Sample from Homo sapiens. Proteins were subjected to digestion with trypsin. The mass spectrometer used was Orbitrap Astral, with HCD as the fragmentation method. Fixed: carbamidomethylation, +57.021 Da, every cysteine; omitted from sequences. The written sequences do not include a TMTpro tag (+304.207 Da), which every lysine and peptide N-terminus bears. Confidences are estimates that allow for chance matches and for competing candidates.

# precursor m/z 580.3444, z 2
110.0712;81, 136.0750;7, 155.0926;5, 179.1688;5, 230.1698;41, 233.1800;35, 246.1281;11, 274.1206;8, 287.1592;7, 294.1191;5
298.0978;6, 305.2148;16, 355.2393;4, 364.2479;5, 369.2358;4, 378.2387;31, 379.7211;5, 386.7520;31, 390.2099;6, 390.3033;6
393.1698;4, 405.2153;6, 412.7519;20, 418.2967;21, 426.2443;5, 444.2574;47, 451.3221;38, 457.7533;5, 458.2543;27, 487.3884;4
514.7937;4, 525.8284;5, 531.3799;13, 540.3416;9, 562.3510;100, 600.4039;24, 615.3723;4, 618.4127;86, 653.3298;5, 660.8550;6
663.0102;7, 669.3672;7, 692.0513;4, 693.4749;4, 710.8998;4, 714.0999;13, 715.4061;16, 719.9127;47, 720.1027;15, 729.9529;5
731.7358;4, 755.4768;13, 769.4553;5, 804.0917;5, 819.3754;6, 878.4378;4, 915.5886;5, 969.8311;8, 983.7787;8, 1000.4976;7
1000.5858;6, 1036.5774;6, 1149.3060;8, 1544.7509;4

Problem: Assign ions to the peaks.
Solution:
- 110.07: imm(H)
- 305.21: whole tag
- 369.24: b4-H2O(2+)
- 378.24: b4(2+)
- 390.30: a1
- 405.22: y3
- 418.30: b1
- 458.25: b5(2+)
- 514.79: b6(2+)
- 531.38: b2
- 600.40: b3-H2O
- 618.41: b3
- 755.48: b4

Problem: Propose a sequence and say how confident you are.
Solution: LLSHCLL
Est. probability: 0.95

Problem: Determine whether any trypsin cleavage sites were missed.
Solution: There are none.

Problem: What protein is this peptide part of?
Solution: Hemoglobin subunit alpha (HBA1, P69905), residues 101 to 107 (shared; other genes: 1).

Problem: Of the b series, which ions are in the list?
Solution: b1, b2, b3, b4, b5 and b6.